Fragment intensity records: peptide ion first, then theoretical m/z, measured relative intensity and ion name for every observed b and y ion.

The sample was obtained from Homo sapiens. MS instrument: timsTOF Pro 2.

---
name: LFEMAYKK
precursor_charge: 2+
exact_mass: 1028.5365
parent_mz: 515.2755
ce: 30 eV
peaks:
  916.460: 56  # y(7)
  769.391: 100  # y(6)
  755.343: 31  # b(6)
  640.349: 61  # y(5)
  509.308: 28  # y(4)
  438.271: 52  # y(3)
  390.202: 39  # b(3)
  275.208: 41  # y(2)
  261.160: 25  # b(2)

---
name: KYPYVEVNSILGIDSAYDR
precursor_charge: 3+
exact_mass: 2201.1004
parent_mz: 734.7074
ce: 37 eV
peaks:
  1363.726: 16  # b(12)
  1323.654: 31  # y(12)
  1306.704: 40  # b(11)
  1209.611: 48  # y(11)
  1193.620: 81  # b(10)
  1122.579: 52  # y(10)
  1080.536: 59  # b(9)
  1009.495: 50  # y(9)
  993.504: 49  # b(8)
  896.411: 55  # y(8)
  879.461: 43  # b(7)
  839.389: 56  # y(7)
  780.393: 69  # b(6)
  726.305: 67  # y(6)
  651.350: 49  # b(5)
  611.278: 60  # y(5)
  597.314: 75  # b(10)^2
  540.772: 58  # b(9)^2
  524.246: 72  # y(4)
  505.251: 100  # y(9)^2
  453.209: 52  # y(3)
  420.198: 9  # y(7)^2

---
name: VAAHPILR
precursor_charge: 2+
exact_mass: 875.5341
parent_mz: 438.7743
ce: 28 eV
peaks:
  777.473: 27  # y(7)
  706.436: 34  # y(6)
  635.399: 32  # y(5)
  498.340: 100  # y(4)
  476.262: 50  # b(5)
  401.287: 31  # y(3)
  379.209: 27  # b(4)

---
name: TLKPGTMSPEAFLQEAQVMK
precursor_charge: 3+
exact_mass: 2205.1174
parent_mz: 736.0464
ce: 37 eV
peaks:
  1477.736: 36  # y(13)
  1390.703: 48  # y(12)
  1373.713: 23  # b(13)
  1260.629: 22  # b(12)
  1164.608: 46  # y(10)
  1113.561: 47  # b(11)
  1093.571: 52  # y(9)
  1042.524: 44  # b(10)
  996.500: 13  # y(18)^2
  946.503: 64  # y(8)
  855.415: 41  # y(15)^2
  833.419: 41  # y(7)
  816.428: 77  # b(8)
  729.396: 36  # b(7)
  705.360: 75  # y(6)
  695.855: 41  # y(12)^2
  687.360: 51  # b(13)^2
  630.818: 57  # b(12)^2
  598.356: 45  # b(6)
  576.317: 100  # y(5)
  557.284: 35  # b(11)^2
  521.766: 90  # b(10)^2
  473.755: 72  # y(8)^2
  417.213: 29  # y(7)^2
  408.718: 48  # b(8)^2
  377.222: 66  # y(3)

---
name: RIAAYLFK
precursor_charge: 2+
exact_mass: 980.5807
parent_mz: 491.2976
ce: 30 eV
peaks:
  835.482: 48  # b(7)
  825.487: 38  # y(7)
  712.403: 11  # y(6)
  688.414: 100  # b(6)
  641.366: 54  # y(5)
  575.330: 63  # b(5)
  412.267: 51  # b(4)
  407.265: 32  # y(3)
  294.181: 42  # y(2)

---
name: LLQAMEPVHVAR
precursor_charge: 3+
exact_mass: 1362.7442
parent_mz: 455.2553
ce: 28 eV
peaks:
  1009.525: 52  # y(9)
  938.488: 100  # y(8)
  807.447: 82  # y(7)
  678.405: 91  # y(6)
  482.283: 48  # y(4)

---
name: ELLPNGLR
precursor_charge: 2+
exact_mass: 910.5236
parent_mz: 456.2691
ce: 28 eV
peaks:
  669.404: 25  # y(6)
  556.320: 100  # y(5)
  459.267: 15  # y(4)
  453.271: 27  # b(4)
  345.224: 11  # y(3)
  243.134: 20  # b(2)